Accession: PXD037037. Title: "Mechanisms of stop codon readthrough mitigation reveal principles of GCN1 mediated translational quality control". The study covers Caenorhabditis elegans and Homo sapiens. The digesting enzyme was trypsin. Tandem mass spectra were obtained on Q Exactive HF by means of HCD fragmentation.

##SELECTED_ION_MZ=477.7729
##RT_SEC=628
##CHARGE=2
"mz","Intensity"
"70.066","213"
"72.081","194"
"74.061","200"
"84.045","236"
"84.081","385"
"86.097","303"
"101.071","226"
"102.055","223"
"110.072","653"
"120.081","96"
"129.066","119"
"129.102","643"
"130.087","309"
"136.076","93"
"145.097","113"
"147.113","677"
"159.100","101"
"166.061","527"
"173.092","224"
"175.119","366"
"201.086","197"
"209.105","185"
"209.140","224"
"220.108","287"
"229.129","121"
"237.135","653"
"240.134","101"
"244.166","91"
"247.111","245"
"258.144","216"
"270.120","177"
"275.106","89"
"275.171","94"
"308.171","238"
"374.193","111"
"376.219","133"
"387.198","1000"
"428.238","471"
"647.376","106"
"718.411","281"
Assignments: {"147.113": "y1", "275.171": "y2", "376.219": "y3", "647.376": "y6", "718.411": "y7", "428.238": "y8++", "237.135": "b2", "308.171": "b3", "129.102": "y1-H2O", "130.087": "y1-NH3", "258.144": "y2-NH3", "209.140": "a2", "72.081": "immonium V", "74.061": "immonium T", "84.045": "immonium Q-NH3", "84.081": "immonium K-NH3", "101.071": "immonium Q", "110.072": "immonium H"}
Proposed sequence: VHAVTATQK - 99%
Mods: none
Mass error: +1.9 ppm
Termini: one end was not made by the enzyme
Residues whose order the peaks leave open: V4-A6